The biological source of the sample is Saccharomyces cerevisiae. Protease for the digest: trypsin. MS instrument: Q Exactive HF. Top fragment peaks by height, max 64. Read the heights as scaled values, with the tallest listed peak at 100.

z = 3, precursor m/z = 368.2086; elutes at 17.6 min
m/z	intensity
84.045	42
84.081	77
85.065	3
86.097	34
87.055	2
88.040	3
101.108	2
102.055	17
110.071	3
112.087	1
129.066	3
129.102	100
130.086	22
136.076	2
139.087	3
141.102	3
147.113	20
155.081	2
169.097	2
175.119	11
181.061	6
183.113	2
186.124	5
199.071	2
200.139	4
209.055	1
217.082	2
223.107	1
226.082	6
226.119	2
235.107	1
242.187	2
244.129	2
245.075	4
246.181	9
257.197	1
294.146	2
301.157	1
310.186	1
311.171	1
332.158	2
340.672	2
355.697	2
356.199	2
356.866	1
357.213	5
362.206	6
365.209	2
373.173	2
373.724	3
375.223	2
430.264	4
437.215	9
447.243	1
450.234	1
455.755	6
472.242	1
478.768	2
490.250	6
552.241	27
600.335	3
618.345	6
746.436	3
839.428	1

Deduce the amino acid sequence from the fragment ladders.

The precursor appears at m/z 368.2086 with charge 3+; its neutral mass is 1101.604 Da.

Here is the y series, read from the C-terminus and starting from water plus a proton (19.018):
y1 147.113: +128.095 = K
y2 246.181: +99.068 = V
y3 375.223: +129.042 = E
y4 490.250: +115.027 = D
y5 618.345: +128.095 = K
y6 746.436: +128.091 = K
The last y ion falls 356.18 short of MH+, which corresponds to a gap that this step does not resolve

Result: <gap 356.18>KKDEVK, incomplete where a mass is shown.

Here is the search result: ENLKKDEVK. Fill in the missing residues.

ENL accounts for the 356.18 gap (calc. 356.170).
The peptide's calculated mass is 1101.603 Da.

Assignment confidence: high, 99%
Peak annotations: 84.045 -> imm. E-18; 84.081 -> imm. K-17; 86.097 -> imm. L/I; 87.055 -> imm. N; 88.040 -> imm. D; 101.108 -> imm. K; 102.055 -> a1; 129.102 -> y1-18; 130.086 -> y1-17; 147.113 -> y1; 226.082 -> b2-18; 246.181 -> y2; 355.697 -> b6-18^2; 357.213 -> y3-18; 362.206 -> precursor-18^3; 365.209 -> y6-17^2; 373.173 -> int. KDE; 373.724 -> y6^2; 375.223 -> y3; 430.264 -> y7^2; 472.242 -> y4-18; 478.768 -> y8-17^2; 490.250 -> y4; 600.335 -> y5-18; 618.345 -> y5; 746.436 -> y6; 839.428 -> b7-18